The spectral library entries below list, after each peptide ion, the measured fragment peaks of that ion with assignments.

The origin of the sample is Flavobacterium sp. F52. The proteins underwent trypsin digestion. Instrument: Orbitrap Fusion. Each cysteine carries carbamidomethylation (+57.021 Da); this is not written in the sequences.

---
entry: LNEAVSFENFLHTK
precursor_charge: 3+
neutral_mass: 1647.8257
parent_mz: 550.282
mz: [207.115,226.083,228.137,244.094,298.108,300.158,310.141,315.130,340.149,357.176,364.150,365.180,367.207,383.191,385.219,411.187,414.197,428.211,480.284,498.303,501.236,509.257,512.260,518.266,527.277,553.272,561.780,562.283,579.270,596.300,601.332,602.813,603.306,611.314,614.311,625.256,627.273,641.306,645.370,646.832,655.354,702.350,702.852,711.354,741.401,742.345,742.386,743.382,759.373,759.414,759.867,768.378,768.880,770.381,870.442,871.443,872.431,875.399,888.454,976.450,1035.522,1105.544,1122.557,1221.620]
I: [11,7,18,20,12,7,7,45,29,15,8,9,7,42,57,28,21,23,7,37,12,6,9,24,13,15,54,54,12,12,7,7,6,37,23,7,7,7,42,33,7,17,18,33,8,11,11,11,13,100,20,18,26,7,17,25,8,19,80,10,49,7,80,17]
label: [null,"internal NE-18","b2","internal NE",null,null,null,"internal NEA","b3-17","b3","internal SFE",null,"y3-18",null,"y3","b4-17","internal NEAV","b4","y4-18","y4",null,"y8-18(2+)","internal NFLH","y8(2+)","b5","y9-17(2+)","y9(2+)","y9(2+) isotope",null,"b6-18",null,null,null,"y10(2+)","b6",null,null,null,"y5","y11(2+)",null,"y12-18(2+)","y12-18(2+) isotope","y12(2+)","y6-18",null,"y6-17",null,"y13-18(2+)","y6","y13-17(2+)","y13(2+)","y13(2+) isotope",null,"y7-18",null,null,null,"y7",null,"y8",null,"y9","y10"]
Estimated confidence: 0.99

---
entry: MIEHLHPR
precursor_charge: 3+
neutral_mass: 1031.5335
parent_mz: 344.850
mz: [221.109,229.643,239.115,249.105,253.164,254.159,254.815,255.145,257.167,272.172,272.194,274.582,279.093,284.138,292.679,326.181,329.470,330.185,330.691,330.720,336.184,339.171,341.835,359.116,363.680,367.187,370.201,371.199,380.191,385.712,386.210,388.210,388.676,390.155,392.201,393.209,394.710,407.250,408.197,409.230,410.141,421.692,428.214,442.690,451.255,451.755,476.228,481.237,506.288,518.240,522.313,524.365,532.294,553.762,560.288,591.246,591.266,603.330,615.290,659.373,659.408,660.386,788.412,798.393]
I: [4,4,7,6,4,4,4,5,4,28,7,4,4,4,6,4,5,8,4,5,5,8,4,6,8,5,9,4,34,8,17,5,5,4,9,6,4,4,10,55,6,4,5,7,5,6,4,4,6,6,100,5,11,5,4,7,8,6,4,24,5,4,11,4]
label: [null,null,null,null,null,"y2-18",null,"y2-17",null,"y2",null,null,null,null,null,null,null,"y5(2+)",null,null,null,"p-17(3+)",null,null,null,null,null,null,"internal IEH","y6-18(2+)",null,"internal HLH",null,null,"y3-17",null,"y6(2+)",null,null,"y3",null,null,null,null,"y7(2+)",null,null,null,null,null,"y4",null,null,null,null,null,null,null,null,"y5",null,null,"y6",null]
Estimated confidence: 0.99

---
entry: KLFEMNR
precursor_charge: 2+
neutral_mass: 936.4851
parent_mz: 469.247
mz: [238.086,244.166,249.129,272.137,272.150,277.117,289.167,338.191,354.222,375.166,381.671,386.144,389.252,390.201,393.254,395.135,395.189,398.181,403.173,403.194,405.698,414.714,417.714,420.201,421.222,425.259,447.209,454.741,460.238,460.733,461.258,461.706,526.306,531.232,532.222,532.245,549.243,551.247,649.329,661.253,679.289,696.310,712.385,732.376,792.365,809.393,812.390,819.384]
I: [2,1,2,2,2,2,2,1,1,1,1,1,3,3,1,1,2,1,3,1,2,2,1,9,3,1,2,1,2,10,1,1,2,1,2,1,22,4,2,1,1,100,1,1,2,63,2,5]
label: [null,null,null,"y2-17",null,"internal FE",null,null,null,null,null,null,"b3","internal LFE",null,null,null,null,"y3-17",null,null,null,null,"y3",null,null,null,null,"p-18(2+)","p-17(2+)",null,null,null,"y4-18","y4-17",null,"y4",null,"b5",null,"y5-17","y5",null,null,"y6-17","y6",null,null]
Estimated confidence: 0.99

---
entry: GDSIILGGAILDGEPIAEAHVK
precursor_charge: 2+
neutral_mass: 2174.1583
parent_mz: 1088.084
mz: [282.179,355.161,373.169,384.253,415.178,440.259,454.278,454.307,458.259,468.242,472.228,486.254,543.278,558.251,571.345,581.323,583.318,584.316,599.340,600.261,640.369,654.358,656.364,671.333,713.383,715.379,756.430,761.403,766.409,781.432,784.422,786.409,788.915,789.425,845.457,846.990,852.899,864.493,870.502,881.491,897.450,897.501,898.485,902.004,902.503,938.505,966.138,966.492,981.999,992.567,1011.591,1015.529,1050.556,1079.074,1080.089,1090.004,1090.019,1090.250,1127.613,1165.572,1166.589,1167.620,1279.685,1391.747]
I: [9,18,67,11,9,9,16,9,46,38,8,100,9,8,8,20,16,23,59,8,7,21,22,15,17,8,23,9,19,8,59,8,11,17,37,9,8,76,8,9,9,50,12,21,43,10,9,11,8,8,9,15,27,15,29,21,26,8,10,8,11,11,12,14]
label: ["internal PIA","b4-18","b4",null,null,null,"y4",null,"a5","b5-18",null,"b5",null,null,"a6","b6-18","y5",null,"b6",null,null,"y6","b7",null,"b8",null,null,null,"b9-18",null,"b9",null,"y16(2+)",null,"y17(2+)",null,null,"y8",null,null,null,"b10",null,"y18(2+)","y18(2+) isotope",null,null,null,null,"b11-18",null,null,"y10","p-18(2+)",null,null,null,null,null,"y11",null,null,null,"y13"]
Estimated confidence: 0.99